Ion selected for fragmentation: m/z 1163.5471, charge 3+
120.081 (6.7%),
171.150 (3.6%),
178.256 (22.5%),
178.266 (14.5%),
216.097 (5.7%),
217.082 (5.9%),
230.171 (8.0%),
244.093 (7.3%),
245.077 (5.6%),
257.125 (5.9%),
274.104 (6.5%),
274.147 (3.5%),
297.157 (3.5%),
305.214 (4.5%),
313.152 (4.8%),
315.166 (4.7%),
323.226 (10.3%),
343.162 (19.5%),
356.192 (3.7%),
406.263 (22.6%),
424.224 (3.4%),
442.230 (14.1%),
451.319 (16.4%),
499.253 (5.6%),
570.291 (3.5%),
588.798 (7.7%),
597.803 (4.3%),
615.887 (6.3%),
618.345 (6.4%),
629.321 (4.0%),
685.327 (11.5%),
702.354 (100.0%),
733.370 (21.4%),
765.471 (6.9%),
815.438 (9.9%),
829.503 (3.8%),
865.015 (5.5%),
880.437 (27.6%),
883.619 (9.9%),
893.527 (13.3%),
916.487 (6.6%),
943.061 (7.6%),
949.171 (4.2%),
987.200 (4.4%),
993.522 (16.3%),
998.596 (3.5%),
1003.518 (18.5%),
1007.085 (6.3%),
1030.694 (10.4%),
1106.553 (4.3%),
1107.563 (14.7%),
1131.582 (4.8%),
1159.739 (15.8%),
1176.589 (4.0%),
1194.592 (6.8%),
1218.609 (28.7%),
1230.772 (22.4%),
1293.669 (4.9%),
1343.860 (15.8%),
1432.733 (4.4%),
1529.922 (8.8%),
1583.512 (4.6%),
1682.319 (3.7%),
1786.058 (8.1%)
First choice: [TMTpro]-TPDDFLNSVDEMDTGDTISQSTLPSQQSR (confidence 99%)
Molecular formula: C138[13C]7H231N37[15N]2O58S; Bonds covered: 15 of 28; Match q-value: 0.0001; From protein: Transcriptional coactivator YAP1 (Yap1, P46938); Position in protein: 397-425; Organism: Mus musculus; Neutral mass: 3487.619 Da
Fragment ions:
120.081 (6.7%) "immonium F",
171.150 (3.6%) "none",
178.256 (22.5%) "none",
178.266 (14.5%) "none",
216.097 (5.7%) "int SQ",
217.082 (5.9%) "int DT",
230.171 (8.0%) "none",
244.093 (7.3%) "none",
245.077 (5.6%) "int DE",
257.125 (5.9%) "int QQ",
274.104 (6.5%) "int DTG",
274.147 (3.5%) "none",
297.157 (3.5%) "int LNS-H2O",
305.214 (4.5%) "tag ion",
313.152 (4.8%) "int PSQ",
315.166 (4.7%) "int LNS",
323.226 (10.3%) "none",
343.162 (19.5%) "none",
356.192 (3.7%) "none",
406.263 (22.6%) "b1",
424.224 (3.4%) "none",
442.230 (14.1%) "none",
451.319 (16.4%) "none",
499.253 (5.6%) "none",
570.291 (3.5%) "none",
588.798 (7.7%) "none",
597.803 (4.3%) "none",
615.887 (6.3%) "none",
618.345 (6.4%) "b3",
629.321 (4.0%) "none",
685.327 (11.5%) "y6-NH3",
702.354 (100.0%) "y6",
733.370 (21.4%) "b4",
765.471 (6.9%) "none",
815.438 (9.9%) "y7",
829.503 (3.8%) "none",
865.015 (5.5%) "none",
880.437 (27.6%) "b5",
883.619 (9.9%) "none",
893.527 (13.3%) "none",
916.487 (6.6%) "y8",
943.061 (7.6%) "none",
949.171 (4.2%) "none",
987.200 (4.4%) "none",
993.522 (16.3%) "b6",
998.596 (3.5%) "none",
1003.518 (18.5%) "y9",
1007.085 (6.3%) "none",
1030.694 (10.4%) "none",
1106.553 (4.3%) "none",
1107.563 (14.7%) "b7",
1131.582 (4.8%) "y10",
1159.739 (15.8%) "none",
1176.589 (4.0%) "b8-H2O",
1194.592 (6.8%) "b8",
1218.609 (28.7%) "y11",
1230.772 (22.4%) "none",
1293.669 (4.9%) "b9",
1343.860 (15.8%) "none",
1432.733 (4.4%) "y13",
1529.922 (8.8%) "none",
1583.512 (4.6%) "none",
1682.319 (3.7%) "none",
1786.058 (8.1%) "none"

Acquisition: Species: Mus musculus. Conditions of this sample: material: heart. The protease here was trypsin. Peptides were fragmented with HCD and the spectra were recorded on Orbitrap Fusion Lumos.